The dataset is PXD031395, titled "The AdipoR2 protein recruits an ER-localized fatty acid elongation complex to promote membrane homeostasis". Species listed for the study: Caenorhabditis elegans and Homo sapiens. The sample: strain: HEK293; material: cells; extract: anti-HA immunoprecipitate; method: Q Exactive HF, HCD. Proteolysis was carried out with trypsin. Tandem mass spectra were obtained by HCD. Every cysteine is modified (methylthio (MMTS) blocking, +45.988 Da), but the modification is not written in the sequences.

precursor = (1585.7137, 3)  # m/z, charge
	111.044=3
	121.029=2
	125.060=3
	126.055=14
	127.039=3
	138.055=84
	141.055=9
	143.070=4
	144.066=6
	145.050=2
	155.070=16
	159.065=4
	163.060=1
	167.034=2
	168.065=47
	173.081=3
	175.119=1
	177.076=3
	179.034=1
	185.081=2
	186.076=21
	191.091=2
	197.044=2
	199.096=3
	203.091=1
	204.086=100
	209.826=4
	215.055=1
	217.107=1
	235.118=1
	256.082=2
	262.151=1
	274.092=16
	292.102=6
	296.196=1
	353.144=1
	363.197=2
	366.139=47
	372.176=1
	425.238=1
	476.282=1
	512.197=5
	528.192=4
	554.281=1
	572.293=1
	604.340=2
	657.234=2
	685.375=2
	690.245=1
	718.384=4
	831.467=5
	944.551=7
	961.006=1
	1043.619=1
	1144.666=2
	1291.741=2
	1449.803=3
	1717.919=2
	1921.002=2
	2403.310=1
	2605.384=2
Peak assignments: no assignments
Shortlist: no confident match